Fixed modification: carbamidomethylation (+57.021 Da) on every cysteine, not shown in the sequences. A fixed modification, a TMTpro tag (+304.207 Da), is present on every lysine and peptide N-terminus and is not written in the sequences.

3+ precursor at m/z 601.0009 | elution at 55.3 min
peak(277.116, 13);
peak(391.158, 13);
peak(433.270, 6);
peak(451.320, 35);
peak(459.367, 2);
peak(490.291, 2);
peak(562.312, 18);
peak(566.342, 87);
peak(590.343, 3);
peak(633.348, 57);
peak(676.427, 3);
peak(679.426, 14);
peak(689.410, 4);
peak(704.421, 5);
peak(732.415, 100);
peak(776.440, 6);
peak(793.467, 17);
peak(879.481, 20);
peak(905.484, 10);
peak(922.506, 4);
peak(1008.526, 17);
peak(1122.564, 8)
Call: QEAVFENLDK
P(correct): 0.99
Also possible: none in contention
Mods: only the fixed ones
Molecular formula: C68[13C]14H131N15[15N]4O25
Cleavages seen: 9 of 9
Source protein: Sulfide:quinone oxidoreductase, mitochondrial (SQOR, Q9Y6N5)
Location: 271-280
Species: Homo sapiens
Assigned peaks:
277.116: int FE
391.158: int FEN
433.270: b1
451.320: y1
562.312: b2
566.342: y2
633.348: b3
679.426: y3
704.421: a4
732.415: b4
776.440: y4-NH3
793.467: y4
879.481: b5
905.484: y5-NH3
922.506: y5
1008.526: b6
1122.564: b7

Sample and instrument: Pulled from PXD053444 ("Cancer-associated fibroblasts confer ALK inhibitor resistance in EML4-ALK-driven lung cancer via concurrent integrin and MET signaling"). The sample comes from Homo sapiens. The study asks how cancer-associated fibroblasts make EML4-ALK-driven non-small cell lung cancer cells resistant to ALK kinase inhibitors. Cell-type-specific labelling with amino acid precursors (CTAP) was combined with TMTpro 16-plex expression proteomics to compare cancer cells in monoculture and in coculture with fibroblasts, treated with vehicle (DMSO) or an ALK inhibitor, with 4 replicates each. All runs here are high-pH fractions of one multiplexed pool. The sample: run type: fraction series; extract: whole proteome (no phospho-enrichment); tmt channels: vehicle (DMSO) or ALK inhibitor (AL1), monoculture or coculture with fibroblasts, 4 replicates each; fraction: 10. Protease used: trypsin. For these measurements the instrument was Q Exactive.